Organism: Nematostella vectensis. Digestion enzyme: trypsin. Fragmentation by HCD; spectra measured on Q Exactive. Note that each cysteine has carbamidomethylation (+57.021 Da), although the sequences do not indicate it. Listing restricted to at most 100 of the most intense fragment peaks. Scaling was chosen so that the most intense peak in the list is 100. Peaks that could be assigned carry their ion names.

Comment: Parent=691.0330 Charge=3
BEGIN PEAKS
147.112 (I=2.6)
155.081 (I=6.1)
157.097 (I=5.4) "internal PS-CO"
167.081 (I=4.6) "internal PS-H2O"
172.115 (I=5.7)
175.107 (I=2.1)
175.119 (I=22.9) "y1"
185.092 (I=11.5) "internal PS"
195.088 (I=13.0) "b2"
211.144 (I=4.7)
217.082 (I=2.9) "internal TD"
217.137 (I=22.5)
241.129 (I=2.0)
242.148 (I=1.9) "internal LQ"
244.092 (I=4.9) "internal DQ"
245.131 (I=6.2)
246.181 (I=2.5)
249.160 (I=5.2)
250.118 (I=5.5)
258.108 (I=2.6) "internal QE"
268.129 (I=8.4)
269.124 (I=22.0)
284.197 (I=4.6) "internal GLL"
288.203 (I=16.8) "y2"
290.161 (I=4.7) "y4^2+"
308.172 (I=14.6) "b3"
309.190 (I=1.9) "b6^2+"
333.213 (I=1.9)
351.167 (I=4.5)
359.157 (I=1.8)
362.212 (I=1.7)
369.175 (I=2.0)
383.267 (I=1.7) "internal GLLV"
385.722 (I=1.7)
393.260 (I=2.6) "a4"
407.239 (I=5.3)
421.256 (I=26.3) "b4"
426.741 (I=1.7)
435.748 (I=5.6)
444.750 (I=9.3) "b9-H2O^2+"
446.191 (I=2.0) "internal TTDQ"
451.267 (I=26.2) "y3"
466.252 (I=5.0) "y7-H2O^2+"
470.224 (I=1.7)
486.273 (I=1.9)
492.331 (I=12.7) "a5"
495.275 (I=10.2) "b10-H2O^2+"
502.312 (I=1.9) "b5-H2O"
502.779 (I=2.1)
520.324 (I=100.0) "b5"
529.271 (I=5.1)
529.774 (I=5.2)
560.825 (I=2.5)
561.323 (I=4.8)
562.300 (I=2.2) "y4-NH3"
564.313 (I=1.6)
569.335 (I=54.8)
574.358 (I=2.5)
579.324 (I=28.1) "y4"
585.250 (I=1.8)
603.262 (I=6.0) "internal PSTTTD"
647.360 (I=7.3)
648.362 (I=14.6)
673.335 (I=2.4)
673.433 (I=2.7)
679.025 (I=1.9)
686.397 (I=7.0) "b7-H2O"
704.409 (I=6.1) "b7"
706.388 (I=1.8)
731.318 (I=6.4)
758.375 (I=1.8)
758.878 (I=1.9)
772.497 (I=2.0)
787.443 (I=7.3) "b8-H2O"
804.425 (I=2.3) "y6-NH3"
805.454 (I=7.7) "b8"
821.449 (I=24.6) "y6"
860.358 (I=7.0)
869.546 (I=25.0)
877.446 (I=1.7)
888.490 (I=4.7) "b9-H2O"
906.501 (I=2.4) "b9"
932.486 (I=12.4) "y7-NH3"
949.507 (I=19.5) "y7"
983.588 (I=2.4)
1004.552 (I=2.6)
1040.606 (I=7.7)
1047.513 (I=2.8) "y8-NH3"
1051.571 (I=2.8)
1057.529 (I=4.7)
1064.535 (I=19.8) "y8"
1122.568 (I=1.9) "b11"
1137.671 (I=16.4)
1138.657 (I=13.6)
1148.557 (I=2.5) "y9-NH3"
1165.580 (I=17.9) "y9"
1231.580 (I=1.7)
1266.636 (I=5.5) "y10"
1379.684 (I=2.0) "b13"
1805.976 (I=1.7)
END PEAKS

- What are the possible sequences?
  HGLLVPSTTTDQELQYIR
Match confidence: near certain

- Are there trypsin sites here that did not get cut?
  It has none.

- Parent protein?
  Eukaryotic translation initiation factor 6 (EIF6, A7RHF7), residues 68 to 85.

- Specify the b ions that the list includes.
  b2, b3, b4, b5, b6, b7, b8, b9, b11 and b13.